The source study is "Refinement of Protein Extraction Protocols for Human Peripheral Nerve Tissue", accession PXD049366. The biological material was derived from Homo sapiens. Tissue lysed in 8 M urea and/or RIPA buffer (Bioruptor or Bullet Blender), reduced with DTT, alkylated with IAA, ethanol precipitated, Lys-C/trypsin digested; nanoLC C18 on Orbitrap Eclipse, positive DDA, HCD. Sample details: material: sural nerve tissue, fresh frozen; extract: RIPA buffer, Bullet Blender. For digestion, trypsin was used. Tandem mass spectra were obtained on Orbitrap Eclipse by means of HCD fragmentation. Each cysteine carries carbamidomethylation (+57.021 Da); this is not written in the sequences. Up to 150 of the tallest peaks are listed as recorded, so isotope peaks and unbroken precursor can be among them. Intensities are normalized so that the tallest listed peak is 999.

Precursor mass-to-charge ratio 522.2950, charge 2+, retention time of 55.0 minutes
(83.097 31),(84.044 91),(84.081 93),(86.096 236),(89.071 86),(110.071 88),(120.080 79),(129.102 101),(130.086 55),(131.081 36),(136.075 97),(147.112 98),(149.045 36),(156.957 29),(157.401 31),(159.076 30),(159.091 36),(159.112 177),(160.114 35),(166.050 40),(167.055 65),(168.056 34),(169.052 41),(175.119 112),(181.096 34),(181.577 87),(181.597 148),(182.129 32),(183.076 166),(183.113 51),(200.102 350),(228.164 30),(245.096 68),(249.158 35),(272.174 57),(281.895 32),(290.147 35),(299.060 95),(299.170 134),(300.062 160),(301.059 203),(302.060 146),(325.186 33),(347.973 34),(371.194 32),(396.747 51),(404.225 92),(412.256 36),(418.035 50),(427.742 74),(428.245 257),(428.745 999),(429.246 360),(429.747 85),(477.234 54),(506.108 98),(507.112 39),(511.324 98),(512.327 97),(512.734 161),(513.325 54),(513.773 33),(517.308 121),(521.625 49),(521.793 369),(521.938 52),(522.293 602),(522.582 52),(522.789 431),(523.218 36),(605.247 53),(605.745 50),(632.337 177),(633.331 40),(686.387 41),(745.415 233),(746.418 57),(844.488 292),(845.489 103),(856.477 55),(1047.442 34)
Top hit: AQVIDIATGR - 99%
PTMs: none
Chemical formula: C44H78N14O15
Calculated monoisotopic mass: 1042.5771 Da
Precursor error: -1.6 ppm
Explained intensity: 30%
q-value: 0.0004
Protein's organism: Homo sapiens
Neutral mass: 1042.575 Da
Residues whose order the peaks leave open: A1-Q2, A7-G9
Fragment annotation:
| m/z | ion |
|---|---|
| 175.119 | y1 +R |
| 404.225 | y4 +ATG |
| 517.308 | y5 +I |
| 632.337 | y6 +D |
| 745.415 | y7 +I |
| 844.488 | y8 +V |
| 200.102 | b2 +AQ |
| 299.170 | b3 +V |
| 412.256 | b4 +I |
| 183.076 | b2-NH3 |
| 522.293 | parent++ |
| 84.044 | imm Q-NH3 |
| 86.096 | imm L/I |
| 746.418 | y7 M+1 |
| 845.489 | y8 M+1 |